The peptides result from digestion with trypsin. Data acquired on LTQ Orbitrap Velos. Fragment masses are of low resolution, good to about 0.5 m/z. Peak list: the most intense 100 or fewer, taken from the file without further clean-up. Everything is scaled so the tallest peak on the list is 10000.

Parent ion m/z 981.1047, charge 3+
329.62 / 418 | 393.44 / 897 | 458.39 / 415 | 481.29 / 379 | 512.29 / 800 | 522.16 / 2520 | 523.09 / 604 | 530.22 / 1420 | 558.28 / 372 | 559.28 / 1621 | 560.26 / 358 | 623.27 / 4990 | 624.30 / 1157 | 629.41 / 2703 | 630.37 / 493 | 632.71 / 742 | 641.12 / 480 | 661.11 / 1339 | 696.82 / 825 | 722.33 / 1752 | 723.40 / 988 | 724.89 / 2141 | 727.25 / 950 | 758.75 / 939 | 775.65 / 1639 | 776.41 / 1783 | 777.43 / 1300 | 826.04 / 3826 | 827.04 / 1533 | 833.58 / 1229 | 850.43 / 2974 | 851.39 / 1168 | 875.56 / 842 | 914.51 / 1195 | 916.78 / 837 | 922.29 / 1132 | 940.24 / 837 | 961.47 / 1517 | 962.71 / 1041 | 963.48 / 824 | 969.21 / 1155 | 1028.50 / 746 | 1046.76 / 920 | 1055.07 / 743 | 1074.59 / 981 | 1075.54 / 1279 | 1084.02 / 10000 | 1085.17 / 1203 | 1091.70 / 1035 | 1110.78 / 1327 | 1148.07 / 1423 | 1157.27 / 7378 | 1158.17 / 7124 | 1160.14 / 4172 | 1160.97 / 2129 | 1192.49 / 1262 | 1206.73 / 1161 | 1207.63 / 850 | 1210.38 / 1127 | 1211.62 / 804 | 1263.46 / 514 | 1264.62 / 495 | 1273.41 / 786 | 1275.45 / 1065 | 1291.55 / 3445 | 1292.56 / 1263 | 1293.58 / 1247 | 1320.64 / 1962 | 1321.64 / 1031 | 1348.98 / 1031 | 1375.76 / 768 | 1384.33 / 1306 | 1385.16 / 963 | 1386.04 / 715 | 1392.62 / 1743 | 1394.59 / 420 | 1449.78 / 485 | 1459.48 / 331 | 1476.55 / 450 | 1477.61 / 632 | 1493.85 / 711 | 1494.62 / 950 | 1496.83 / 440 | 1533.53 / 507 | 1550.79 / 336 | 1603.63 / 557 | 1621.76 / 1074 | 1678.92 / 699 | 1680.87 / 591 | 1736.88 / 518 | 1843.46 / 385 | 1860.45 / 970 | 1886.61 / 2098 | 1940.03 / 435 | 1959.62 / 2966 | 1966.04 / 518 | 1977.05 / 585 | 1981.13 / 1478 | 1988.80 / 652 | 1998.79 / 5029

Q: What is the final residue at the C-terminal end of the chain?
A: The residue is arginine (R).

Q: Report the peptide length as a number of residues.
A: Number of residues: 28.

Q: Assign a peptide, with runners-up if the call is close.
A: AAEEEVFGDDEVTTGAGGDLQQVTEM[Oxidation]AR
Reliability: secure, 99%

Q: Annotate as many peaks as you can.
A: y22++ = 1157.27 | y5 = 623.27 | b23++ = 1160.14 | y16++ = 826.04 | b12 = 1291.55 | y7 = 850.43 | b6 = 629.41 | y4 = 522.16 | y14++ = 724.89 | y12 = 1320.64 | b7 = 776.41 | y6 = 722.33 | b13 = 1392.62 | y15++ or b15++ = 775.65 | y8-NH3 = 961.47 | y22-H2O++ = 1148.07 | b5 = 530.22 | y12++ = 661.11 | b22++ = 1110.78 | b27++ = 1384.33 | b12 M+1 = 1292.56 | b11 = 1192.49 | y7 M+1 = 851.39 | y23++ or y10 = 1206.73 | y5 M+1 = 624.30 | b16 = 1621.76 | b25++ = 1275.45 | y9 = 1091.70 | y12 M+1 = 1321.64 | b26++ = 1348.98 | y6 M+1 = 723.40 | y21-H2O++ or y9-NH3 = 1074.59 | y17++ = 875.56 | y18++ = 940.24 | b13++ or y13++ = 696.82 | b5-H2O = 512.29 | y20++ = 1055.07 | b17 = 1678.92 | y4 M+1 = 523.09 | b16-H2O = 1603.63 | b6 M+1 = 630.37 | b15 = 1550.79

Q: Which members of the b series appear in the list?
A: b5, b6, b7, b11, b12, b13, b15, b16, b17, b22, b23, b25, b26 and b27.

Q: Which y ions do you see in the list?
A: y4, y5, y6, y7, y9, y12, y14, y16, y17, y18, y20 and y22.